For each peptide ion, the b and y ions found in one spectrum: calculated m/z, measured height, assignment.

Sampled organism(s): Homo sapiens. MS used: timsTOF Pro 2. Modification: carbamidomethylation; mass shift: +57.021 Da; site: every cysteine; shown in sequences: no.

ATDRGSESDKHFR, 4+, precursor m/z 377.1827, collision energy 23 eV
294.174 ... 0.60 y4 2+
322.187 ... 0.58 y2
351.688 ... 0.83 y5 2+
444.220 ... 0.61 b4
459.246 ... 1.00 y3
531.752 ... 0.17 y9 2+
587.341 ... 0.59 y4
609.802 ... 0.60 y10 2+
702.368 ... 0.54 y5
789.400 ... 0.24 y6

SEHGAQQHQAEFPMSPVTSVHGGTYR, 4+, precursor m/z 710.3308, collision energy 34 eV
345.670 ... 0.43 y6 2+
537.739 ... 0.46 b10 2+
553.273 ... 0.25 y5
587.304 ... 0.52 y11 2+
610.258 ... 0.46 b6
630.820 ... 0.43 y12 2+
690.332 ... 0.33 y6
696.340 ... 0.39 y13 2+
738.317 ... 0.47 b7
744.867 ... 1.00 y14 2+
789.400 ... 0.46 y7
789.841 ... 0.30 b14 2+
875.375 ... 0.30 b8
876.432 ... 0.41 y8
977.480 ... 0.81 y9

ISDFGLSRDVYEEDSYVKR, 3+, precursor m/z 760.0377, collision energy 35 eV
303.214 ... 0.65 y2
316.150 ... 0.70 b3
326.692 ... 0.73 y5 2+
402.282 ... 0.56 y3
448.727 ... 1.00 y7 2+
463.219 ... 0.48 b4
513.249 ... 1.00 y8 2+
520.240 ... 0.41 b5
545.780 ... 0.80 b10 2+
565.346 ... 0.49 y4
594.780 ... 0.99 y9 2+
633.324 ... 0.70 b6
652.378 ... 0.54 y5
767.405 ... 0.34 y6
823.394 ... 0.65 y13 2+
876.457 ... 0.41 b8
879.936 ... 0.50 y14 2+
896.447 ... 0.96 y7
908.447 ... 0.60 y15 2+
981.981 ... 0.83 y16 2+
991.484 ... 0.39 b9
1025.490 ... 0.57 y8
1039.495 ... 0.32 y17 2+
1083.011 ... 0.55 y18 2+
1090.553 ... 0.34 b10
1188.553 ... 0.32 y9
1287.622 ... 0.42 y10
1402.649 ... 0.64 y11

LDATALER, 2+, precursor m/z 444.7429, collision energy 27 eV
229.118 ... 0.15 b2
304.162 ... 0.21 y2
417.246 ... 0.23 y3
472.240 ... 0.12 b5
488.283 ... 0.45 y4
589.330 ... 0.56 y5
660.367 ... 1.00 y6
775.394 ... 0.86 y7

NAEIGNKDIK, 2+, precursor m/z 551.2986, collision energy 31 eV
260.197 ... 0.26 y2
315.130 ... 0.70 b3
485.235 ... 0.68 b5
503.319 ... 0.39 y4
617.362 ... 0.46 y5
674.383 ... 0.65 y6
787.467 ... 1.00 y7
842.400 ... 0.57 b8
916.510 ... 0.39 y8
955.484 ... 0.53 b9
987.547 ... 0.28 y9